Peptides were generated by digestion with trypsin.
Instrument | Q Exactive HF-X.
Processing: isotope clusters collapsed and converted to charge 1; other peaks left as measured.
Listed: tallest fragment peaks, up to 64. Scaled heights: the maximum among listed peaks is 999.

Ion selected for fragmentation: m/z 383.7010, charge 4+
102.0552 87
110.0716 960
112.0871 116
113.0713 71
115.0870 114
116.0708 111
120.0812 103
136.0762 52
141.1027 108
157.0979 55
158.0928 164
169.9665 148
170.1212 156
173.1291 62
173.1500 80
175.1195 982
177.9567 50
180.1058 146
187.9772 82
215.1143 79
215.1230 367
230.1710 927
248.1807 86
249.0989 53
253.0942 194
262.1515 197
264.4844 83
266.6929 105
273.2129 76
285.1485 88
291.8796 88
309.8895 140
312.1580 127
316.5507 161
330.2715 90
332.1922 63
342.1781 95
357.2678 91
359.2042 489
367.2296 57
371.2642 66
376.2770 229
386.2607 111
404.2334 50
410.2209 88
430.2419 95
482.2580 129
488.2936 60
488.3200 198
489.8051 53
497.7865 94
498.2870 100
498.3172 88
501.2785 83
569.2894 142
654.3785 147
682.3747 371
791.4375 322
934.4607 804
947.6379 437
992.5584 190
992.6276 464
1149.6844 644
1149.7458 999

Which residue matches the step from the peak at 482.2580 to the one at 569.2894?
Gap 87.0314: serine (S), residue mass 87.0320.

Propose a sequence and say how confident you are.
(+229.16)-HDSLHDPAAPSR
Estimated probability: 0.99
Also possible: -

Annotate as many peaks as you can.
175.12 y1
262.15 y2
359.20 y3
180.11 y3(2+)
430.24 y4
501.28 y5
367.23 b1
482.26 b2
569.29 b3
285.15 b3(2+)
682.37 b4
410.22 b5(2+)
934.46 b6
312.16 b6(3+)
158.09 y1-17
342.18 y3-17
654.38 a4
110.07 immonium H
112.09 immonium R-17
230.17 intact tag

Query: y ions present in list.
y1, y2, y3, y4 and y5.

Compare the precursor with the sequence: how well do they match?
m/z calculated: 383.7008. Resulting error: +0.5 ppm.

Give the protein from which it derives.
Ankyrin repeat and SAM domain-containing protein 1A (ANKS1A, Q92625), residues 885 to 896.

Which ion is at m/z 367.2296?
The signal at m/z 367.2296 corresponds to b1, namely the first residue (H), charge 1+.